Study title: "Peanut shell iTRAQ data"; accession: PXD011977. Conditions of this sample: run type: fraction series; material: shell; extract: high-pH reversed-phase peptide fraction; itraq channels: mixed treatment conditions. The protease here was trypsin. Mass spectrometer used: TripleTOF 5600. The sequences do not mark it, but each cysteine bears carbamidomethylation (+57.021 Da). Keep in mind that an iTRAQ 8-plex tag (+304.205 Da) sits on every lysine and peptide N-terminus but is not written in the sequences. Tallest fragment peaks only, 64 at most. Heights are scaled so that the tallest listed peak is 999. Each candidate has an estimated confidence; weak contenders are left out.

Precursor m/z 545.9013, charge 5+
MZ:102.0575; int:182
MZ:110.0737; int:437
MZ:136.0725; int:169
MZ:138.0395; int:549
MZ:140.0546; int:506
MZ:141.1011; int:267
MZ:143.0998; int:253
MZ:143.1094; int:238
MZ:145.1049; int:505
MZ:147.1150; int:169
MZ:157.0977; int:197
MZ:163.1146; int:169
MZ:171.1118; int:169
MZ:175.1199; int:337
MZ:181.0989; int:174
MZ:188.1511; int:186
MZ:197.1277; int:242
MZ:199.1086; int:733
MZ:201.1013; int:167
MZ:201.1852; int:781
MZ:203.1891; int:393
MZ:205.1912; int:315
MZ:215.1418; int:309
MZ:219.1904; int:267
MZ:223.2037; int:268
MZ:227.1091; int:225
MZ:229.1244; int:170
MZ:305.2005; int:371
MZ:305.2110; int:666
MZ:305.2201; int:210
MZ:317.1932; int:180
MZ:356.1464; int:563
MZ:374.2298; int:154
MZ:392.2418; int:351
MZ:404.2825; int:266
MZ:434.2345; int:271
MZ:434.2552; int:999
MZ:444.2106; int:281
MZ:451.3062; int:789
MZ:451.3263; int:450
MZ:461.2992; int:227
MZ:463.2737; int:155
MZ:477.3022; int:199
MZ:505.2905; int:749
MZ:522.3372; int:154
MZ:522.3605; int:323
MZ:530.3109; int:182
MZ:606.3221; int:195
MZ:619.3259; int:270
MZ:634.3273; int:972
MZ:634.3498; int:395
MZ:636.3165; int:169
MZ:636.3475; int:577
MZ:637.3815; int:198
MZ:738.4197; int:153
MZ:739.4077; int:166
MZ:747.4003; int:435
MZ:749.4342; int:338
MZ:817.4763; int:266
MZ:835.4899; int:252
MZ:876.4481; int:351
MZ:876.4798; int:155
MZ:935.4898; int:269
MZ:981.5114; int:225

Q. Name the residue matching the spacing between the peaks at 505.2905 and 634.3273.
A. Gap 129.0368: glutamate (E), residue mass 129.0426.

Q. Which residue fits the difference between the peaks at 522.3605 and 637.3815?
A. With a residue mass of 115.0269, aspartate (D) matches the gap of 115.0210.

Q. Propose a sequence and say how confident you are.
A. EAEIEINKPEEPTDAK
Posterior probability: 0.99

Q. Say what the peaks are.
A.
305.2110 → tag ion
356.1464 → internal PEE
434.2552 → b1
451.3263 → y1
477.3022 → a2
505.2905 → b2
522.3605 → y2
634.3273 → b3
637.3815 → y3
738.4197 → y4
817.4763 → y5-H2O
835.4899 → y5
876.4481 → b5

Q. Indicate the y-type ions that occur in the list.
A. y1, y2, y3, y4 and y5.